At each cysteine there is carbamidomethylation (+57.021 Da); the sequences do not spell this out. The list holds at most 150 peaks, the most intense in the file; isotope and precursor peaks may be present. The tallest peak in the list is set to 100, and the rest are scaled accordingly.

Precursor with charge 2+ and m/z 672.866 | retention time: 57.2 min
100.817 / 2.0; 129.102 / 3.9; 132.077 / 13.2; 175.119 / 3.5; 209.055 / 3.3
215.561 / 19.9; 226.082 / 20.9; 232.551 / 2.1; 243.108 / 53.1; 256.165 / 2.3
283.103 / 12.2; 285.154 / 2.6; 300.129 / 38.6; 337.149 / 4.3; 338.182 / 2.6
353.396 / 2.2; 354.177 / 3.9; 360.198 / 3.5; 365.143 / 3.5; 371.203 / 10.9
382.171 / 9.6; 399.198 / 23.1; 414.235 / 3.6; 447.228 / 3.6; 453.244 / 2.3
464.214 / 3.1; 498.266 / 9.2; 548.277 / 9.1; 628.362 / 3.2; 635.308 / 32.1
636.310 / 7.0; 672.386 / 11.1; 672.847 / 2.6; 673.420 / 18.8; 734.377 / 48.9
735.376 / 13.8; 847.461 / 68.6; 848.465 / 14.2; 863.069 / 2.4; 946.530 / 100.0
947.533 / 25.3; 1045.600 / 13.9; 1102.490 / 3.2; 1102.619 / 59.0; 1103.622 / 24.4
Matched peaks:
175.119 → y1
360.198 → y4
447.228 → y5
548.277 → y6
635.308 → y7
734.377 → y8
847.461 → y9
946.530 → y10
1045.600 → y11
1102.619 → y12
243.108 → b2
300.129 → b3
399.198 → b4
498.266 → b5
226.082 → b2-NH3
283.103 → b3-NH3
382.171 → b4-NH3
371.203 → a4
256.165 → GVV internal
285.154 → QGV internal
636.310 → y7 13C
735.376 → y8 13C
848.465 → y9 13C
947.533 → y10 13C
1103.622 → y12 13C
Best hit: NQGVVIVSTSGGAR, probability 0.99
Mods: none | Calculated mass: 1343.7157 Da | Share of listed intensity explained: 85% | Bonds covered: 10 of 13 | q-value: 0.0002 | Stretches of unproven order: N1-Q2, G11-A13

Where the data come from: The sample was obtained from Nautilia sp. PV-1. Experimental condition: strain: PV-1; material: cells; genome: NZ_CP026530. Protein digestion was performed with trypsin. Instrument = Q Exactive HF.